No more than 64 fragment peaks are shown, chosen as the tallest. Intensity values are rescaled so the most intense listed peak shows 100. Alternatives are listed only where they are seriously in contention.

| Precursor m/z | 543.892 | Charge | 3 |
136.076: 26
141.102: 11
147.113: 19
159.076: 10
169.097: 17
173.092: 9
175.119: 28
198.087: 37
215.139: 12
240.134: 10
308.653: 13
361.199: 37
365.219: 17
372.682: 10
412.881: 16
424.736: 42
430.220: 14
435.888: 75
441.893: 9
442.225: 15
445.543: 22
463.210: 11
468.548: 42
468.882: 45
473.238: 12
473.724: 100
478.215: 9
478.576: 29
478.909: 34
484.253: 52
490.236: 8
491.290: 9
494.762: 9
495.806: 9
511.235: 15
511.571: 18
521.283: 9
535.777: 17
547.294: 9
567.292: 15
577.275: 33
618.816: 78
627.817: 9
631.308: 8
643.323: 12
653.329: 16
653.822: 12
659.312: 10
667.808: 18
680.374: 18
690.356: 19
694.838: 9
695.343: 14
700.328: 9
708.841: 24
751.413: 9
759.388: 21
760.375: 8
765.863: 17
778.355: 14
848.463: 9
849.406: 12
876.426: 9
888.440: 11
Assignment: GAS[Phospho]PS[Phospho]RHSISEWR (prob. 55%); alternatively GAS[Phospho]PSRHS[Phospho]ISEWR (prob. 40%)
Localization is not certain.
From protein: Membrane-associated phosphatidylinositol transfer protein 2 (Pitpnm2, Q6ZPQ6)
Position in protein: 314-326
Protein's organism: Mus musculus
Peak identities, taking the likeliest candidate: 175.119 = y1 | 361.199 = y2 | 490.236 = y3 | 577.275 = y4 | 690.356 = y5 | 535.777 = y8++ | 667.808 = y10++ | 759.388 = y6-H2O | 760.375 = y6-NH3 | 618.816 = y10-H3PO4++ | 198.087 = b3-H3PO4 | 478.215 = b9-H3PO4++ | 511.235 = parent-H3PO4+++ | 511.571 = parent-H3PO4+++ iso1

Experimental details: Sample: Mus musculus. Sample details: strain: C57; material: sensorimotor cortex homogenate; treatment: monomeric alpha-synuclein (control); time: 3 months post-injection; extract: phosphopeptide enrichment (PolyMAC). Cleavage enzyme: trypsin. Acquisition: HCD on Orbitrap Fusion Lumos.